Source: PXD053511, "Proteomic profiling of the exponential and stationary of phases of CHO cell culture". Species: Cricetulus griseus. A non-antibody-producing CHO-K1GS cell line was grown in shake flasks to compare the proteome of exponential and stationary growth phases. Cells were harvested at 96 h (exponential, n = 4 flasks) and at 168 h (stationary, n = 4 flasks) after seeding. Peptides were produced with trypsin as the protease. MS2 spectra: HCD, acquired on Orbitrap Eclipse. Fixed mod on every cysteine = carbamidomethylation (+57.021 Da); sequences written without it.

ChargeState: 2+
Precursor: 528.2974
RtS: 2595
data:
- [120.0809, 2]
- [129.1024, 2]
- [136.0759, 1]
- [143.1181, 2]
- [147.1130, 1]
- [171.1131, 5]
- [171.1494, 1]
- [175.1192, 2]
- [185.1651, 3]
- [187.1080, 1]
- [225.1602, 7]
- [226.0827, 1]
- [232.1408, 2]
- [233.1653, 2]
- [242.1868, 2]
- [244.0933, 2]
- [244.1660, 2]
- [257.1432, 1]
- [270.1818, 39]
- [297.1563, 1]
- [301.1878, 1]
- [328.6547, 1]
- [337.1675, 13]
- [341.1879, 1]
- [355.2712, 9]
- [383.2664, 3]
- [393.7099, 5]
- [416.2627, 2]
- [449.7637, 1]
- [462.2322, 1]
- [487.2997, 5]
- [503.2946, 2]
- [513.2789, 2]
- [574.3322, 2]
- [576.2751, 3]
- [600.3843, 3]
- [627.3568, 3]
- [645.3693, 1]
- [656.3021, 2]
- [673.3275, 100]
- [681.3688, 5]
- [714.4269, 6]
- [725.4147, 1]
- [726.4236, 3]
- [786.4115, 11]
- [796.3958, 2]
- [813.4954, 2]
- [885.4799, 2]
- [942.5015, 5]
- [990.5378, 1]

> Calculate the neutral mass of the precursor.
Take the m/z, subtract 1.00728, multiply what remains by 2, and you get 1054.580 Da.

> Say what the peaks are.
  175.1192 y1
  232.1408 y2
  462.2322 y4
  576.2751 y5
  673.3275 y6
  337.1675 y6 2+
  786.4115 y7
  393.7099 y7 2+
  885.4799 y8
  942.5015 y9
  171.1131 b2
  270.1818 b3
  383.2664 b4
  656.3021 y6-NH3
  328.6547 y6-NH3 2+
  143.1181 a2
  242.1868 a3
  355.2712 a4

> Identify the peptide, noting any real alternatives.
LGVIPNTEGR - secure, 99%
Another precursor seems to contribute: ENVNLAQIR, charge 2, m/z 528.79; its peaks: b2 244.0933, y3 416.2627, y4 487.2997, y5 600.3843, y6 714.4269, y7 813.4954